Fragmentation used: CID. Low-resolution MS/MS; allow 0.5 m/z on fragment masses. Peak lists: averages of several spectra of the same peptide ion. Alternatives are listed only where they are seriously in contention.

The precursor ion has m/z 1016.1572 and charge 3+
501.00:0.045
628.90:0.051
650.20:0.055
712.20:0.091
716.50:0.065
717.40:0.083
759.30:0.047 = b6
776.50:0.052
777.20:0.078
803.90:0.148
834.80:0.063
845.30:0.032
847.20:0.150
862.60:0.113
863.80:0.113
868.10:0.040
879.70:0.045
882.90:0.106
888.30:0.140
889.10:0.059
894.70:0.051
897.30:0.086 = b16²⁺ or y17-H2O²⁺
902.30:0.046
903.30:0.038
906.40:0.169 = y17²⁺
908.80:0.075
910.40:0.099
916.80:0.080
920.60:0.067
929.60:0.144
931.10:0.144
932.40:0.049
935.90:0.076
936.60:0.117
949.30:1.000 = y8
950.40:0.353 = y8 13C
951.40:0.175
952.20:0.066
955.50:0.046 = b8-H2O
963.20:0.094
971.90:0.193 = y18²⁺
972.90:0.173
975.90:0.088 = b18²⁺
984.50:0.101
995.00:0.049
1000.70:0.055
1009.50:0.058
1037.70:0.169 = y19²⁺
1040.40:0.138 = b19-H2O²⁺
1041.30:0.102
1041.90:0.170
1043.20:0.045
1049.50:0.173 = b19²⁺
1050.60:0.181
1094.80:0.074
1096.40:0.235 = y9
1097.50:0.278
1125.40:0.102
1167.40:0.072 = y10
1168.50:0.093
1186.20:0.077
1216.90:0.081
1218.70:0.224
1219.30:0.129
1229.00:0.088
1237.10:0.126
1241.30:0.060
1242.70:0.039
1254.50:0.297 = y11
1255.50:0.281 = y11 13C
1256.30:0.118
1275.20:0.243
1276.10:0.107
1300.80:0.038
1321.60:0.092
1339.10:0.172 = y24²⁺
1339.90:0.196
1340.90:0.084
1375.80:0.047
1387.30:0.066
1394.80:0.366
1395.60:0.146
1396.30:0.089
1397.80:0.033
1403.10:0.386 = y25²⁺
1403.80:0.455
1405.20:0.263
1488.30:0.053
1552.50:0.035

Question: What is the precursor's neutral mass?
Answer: 3045.450 Da, calculated as (m/z − 1.00728) × 3.

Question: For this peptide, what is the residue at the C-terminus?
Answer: Lysine, K.

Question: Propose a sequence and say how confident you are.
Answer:
1. LQQELM(+15.99)TLMMSGDKGISAFPESDNLFK, firm, 98%

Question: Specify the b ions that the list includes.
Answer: b6, b18 and b19.